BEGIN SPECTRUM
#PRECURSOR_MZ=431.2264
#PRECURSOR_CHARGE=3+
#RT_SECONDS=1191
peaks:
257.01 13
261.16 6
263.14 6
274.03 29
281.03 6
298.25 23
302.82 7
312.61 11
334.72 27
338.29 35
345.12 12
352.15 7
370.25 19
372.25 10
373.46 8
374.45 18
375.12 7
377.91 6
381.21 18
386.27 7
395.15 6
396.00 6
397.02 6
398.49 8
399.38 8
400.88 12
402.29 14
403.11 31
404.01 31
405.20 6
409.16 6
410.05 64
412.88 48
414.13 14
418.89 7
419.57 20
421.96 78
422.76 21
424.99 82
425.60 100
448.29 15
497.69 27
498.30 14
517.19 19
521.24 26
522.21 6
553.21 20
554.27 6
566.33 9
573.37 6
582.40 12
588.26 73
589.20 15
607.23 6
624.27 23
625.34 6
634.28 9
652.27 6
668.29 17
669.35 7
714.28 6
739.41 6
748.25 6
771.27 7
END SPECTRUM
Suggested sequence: HVC[+57.0215]GVAFVM[+15.9949]KK (0.95)
PTMs: carbamidomethylation on C3 and oxidation on M9 | Molecular formula: C57H94N16O14S2 | Calculated mass: 1290.6577 Da | Mass error: -0.2 ppm | Cleavages seen: 5 of 10 | Cleavage: one end was not made by the enzyme
Fragment ions: 334.72 (y5²⁺) | 521.24 (y4) | 624.27 (b6) | 553.21 (b5) | 370.25 (y6²⁺) | 668.29 (y5) | 448.29 (y8²⁺) | 312.61 (b6²⁺) | 386.27 (b7²⁺) | 771.27 (b7) | 669.35 (y5 iso1) | 522.21 (y4 iso1) | 397.02 (b3) | 573.37 (b10²⁺) | 625.34 (b6 iso1) | 554.27 (b5 iso1) | 739.41 (y6)

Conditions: Fragmentation by CID; spectra measured on Orbitrap Fusion ETD. Fragment masses are of low resolution, good to about 0.5 m/z. No biological sample was used; the peptides were synthesised.